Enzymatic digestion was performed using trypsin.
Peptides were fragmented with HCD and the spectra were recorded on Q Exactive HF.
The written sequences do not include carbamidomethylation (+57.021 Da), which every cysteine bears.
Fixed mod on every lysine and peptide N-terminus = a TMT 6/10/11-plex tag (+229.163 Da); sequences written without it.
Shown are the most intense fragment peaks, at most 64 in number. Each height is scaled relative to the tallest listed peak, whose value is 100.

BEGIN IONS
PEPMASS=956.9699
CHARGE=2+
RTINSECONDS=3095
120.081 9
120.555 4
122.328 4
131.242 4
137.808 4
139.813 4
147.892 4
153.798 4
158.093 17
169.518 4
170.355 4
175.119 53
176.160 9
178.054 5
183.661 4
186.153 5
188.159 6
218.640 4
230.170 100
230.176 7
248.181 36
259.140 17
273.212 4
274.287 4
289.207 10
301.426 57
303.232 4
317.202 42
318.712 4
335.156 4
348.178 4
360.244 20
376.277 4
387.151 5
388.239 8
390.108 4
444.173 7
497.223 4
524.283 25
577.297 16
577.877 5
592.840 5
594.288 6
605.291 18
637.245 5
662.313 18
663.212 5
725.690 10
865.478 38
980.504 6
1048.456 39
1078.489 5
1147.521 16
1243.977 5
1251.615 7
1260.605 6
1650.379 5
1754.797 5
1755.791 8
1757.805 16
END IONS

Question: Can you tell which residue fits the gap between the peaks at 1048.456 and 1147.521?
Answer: Gap of 99.065 observed, consistent with residue mass 99.068 for valine (V).

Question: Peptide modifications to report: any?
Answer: No.

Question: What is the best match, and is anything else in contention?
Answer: SAGCGPSSDVIETFTR
Estimated confidence: secure, 99%
Next best: none found

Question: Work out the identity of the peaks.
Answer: 175.119 -> y1; 524.283 -> y4; 865.478 -> y7; 980.504 -> y8; 1251.615 -> y11; 317.202 -> b1; 388.239 -> b2; 605.291 -> b4; 662.313 -> b5; 1048.456 -> b9; 1147.521 -> b10; 1260.605 -> b11; 158.093 -> y1-NH3; 259.140 -> y2-NH3; 289.207 -> a1; 360.244 -> a2; 577.297 -> a4; 387.151 -> internal PSSD; 120.081 -> immonium F; 230.170 -> cleaved tag

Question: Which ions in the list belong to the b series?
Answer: b1, b2, b4, b5, b9, b10 and b11.

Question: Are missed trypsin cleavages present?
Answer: The peptide contains none.

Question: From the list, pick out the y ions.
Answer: y1, y4, y7, y8 and y11.